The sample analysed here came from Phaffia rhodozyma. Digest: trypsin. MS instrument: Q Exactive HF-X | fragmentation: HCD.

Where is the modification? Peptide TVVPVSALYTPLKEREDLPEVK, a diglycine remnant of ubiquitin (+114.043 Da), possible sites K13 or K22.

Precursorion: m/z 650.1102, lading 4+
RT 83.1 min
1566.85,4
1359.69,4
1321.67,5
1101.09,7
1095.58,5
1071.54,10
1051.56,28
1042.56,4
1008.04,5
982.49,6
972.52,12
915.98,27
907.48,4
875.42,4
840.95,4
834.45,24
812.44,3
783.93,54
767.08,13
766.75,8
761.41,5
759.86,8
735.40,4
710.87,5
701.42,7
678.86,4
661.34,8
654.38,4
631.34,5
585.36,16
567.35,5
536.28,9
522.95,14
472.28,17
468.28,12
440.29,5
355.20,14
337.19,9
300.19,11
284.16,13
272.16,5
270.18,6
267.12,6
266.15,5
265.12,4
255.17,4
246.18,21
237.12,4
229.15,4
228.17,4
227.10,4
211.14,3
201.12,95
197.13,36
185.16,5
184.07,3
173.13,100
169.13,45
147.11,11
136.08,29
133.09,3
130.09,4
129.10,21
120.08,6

With the modification on K13 there is a fit to y2 at 246.18, y4 at 472.28 and y5 at 585.36; with it on K22 there is not. The peptide is TVVPVSALYTPLK[GG]EREDLPEVK; the site is K13.

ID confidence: 0.99
Fragment matches: {"129.10": "y1-H2O", "130.09": "y1-NH3", "136.08": "imm(Y)", "147.11": "y1", "169.13": "internal VP-CO", "173.13": "a2", "197.13": "internal VP", "201.12": "b2", "211.14": "internal PL", "227.10": "internal PE", "228.17": "y2-H2O", "229.15": "y2-NH3", "237.12": "internal YT-CO", "246.18": "y2", "265.12": "internal YT", "266.15": "internal PVS-H2O", "272.16": "internal SAL", "284.16": "internal PVS", "300.19": "b3", "355.20": "internal PVSA", "468.28": "internal PVSAL", "472.28": "y4", "522.95": "y12^3", "567.35": "y5-H2O", "585.36": "y5", "631.34": "internal PVSALY", "654.38": "b7", "678.86": "y10^2", "735.40": "y11^2", "766.75": "y19^3", "767.08": "y19^3 isotope", "783.93": "y12^2", "834.45": "y13^2", "907.48": "y14-NH3^2", "915.98": "y14^2", "972.52": "y15^2", "1008.04": "y16^2", "1042.56": "y17-H2O^2", "1051.56": "y17^2", "1101.09": "y18^2", "1566.85": "y12"}